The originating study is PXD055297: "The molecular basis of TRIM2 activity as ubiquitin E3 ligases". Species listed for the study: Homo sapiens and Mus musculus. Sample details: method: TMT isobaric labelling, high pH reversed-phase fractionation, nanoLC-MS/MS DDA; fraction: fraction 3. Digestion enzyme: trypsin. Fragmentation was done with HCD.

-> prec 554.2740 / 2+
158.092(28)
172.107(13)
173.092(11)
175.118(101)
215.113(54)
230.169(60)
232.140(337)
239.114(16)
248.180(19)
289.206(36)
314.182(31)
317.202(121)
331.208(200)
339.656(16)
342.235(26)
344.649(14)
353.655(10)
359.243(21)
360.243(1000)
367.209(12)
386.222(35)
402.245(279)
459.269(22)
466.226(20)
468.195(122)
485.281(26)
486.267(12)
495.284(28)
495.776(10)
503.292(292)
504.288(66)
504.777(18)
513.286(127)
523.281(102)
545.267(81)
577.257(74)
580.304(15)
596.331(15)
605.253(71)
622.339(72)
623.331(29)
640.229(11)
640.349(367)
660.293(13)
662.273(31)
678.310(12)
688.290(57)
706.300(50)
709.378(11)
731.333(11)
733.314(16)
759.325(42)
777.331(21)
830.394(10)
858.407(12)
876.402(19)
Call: [+229.1629]-SC[+47.9847]HTAVGR (fairly high)
PTMs: a TMT 6/10/11-plex tag on the N-terminus and trioxidation on C2
Explained intensity: 60%
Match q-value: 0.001
Stretches of unproven order: none
Fragment annotation:
y1: 175.118
y2: 232.140
y3: 331.208
y4: 402.245
y5: 503.292
y6: 640.349
b1: 317.202
b2: 468.195
b3: 605.253
b4: 706.300
b4²⁺: 353.655
b5: 777.331
b6: 876.402
y1-NH3: 158.092
y2-NH3: 215.113
y3-NH3: 314.182
y5-H2O: 485.281
y5-NH3: 486.267
y6-H2O: 622.339
b4-H2O: 688.290
b4-H2O²⁺: 344.649
b5-H2O: 759.325
a1: 289.206
a3: 577.257
a4: 678.310
p-H2O²⁺: 545.267
internal-TA: 173.092
internal-HT: 239.114
tag ion: 230.169